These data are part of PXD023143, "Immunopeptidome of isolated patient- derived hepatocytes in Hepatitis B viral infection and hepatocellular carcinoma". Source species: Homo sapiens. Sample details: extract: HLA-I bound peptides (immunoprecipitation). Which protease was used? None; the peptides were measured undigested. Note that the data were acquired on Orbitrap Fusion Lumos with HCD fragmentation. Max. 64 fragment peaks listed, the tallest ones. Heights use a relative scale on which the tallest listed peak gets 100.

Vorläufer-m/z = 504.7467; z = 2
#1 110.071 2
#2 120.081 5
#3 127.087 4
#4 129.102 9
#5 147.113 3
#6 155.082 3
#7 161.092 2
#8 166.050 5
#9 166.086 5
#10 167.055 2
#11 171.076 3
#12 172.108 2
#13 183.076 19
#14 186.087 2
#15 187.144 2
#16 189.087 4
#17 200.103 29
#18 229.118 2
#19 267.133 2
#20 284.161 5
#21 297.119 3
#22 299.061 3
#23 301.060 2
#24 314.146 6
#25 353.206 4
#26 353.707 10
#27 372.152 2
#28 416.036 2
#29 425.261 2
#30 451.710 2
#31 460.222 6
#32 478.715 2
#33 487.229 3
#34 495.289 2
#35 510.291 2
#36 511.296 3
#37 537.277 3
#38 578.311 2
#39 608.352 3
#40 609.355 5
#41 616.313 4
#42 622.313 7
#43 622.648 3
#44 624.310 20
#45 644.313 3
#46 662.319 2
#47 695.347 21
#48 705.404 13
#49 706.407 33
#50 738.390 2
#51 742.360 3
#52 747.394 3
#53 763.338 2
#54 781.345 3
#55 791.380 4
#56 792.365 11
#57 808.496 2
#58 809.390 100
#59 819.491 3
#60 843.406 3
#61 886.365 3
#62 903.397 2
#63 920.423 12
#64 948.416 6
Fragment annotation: 120.081 -> immonium F, 166.086 -> y1, 172.108 -> a2, 183.076 -> b2-NH3, 186.087 -> internal-NA, 200.103 -> b2, 267.133 -> y2, 297.119 -> b3-NH3, 314.146 -> b3, 460.222 -> y8-H2O++, 537.277 -> y4, 624.310 -> y5, 695.347 -> y6, 742.360 -> b7, 791.380 -> y7-H2O, 792.365 -> y7-NH3, 809.390 -> y7, 843.406 -> b8, 920.423 -> y8-NH3
Matches:
1. AQNASRNTF (0.99)
Mods: none | Chemical formula: C41H65N15O15 | Mass error: +0.4 ppm | Share of listed intensity explained: 58% | Bonds covered: 6 of 8 | Protein match: 1-phosphatidylinositol 4,5-bisphosphate phosphodiesterase beta-3 (PLCB3, Q01970) | Position in protein: 144-152 | Taxon: Homo sapiens | Measured neutral mass: 1007.479 Da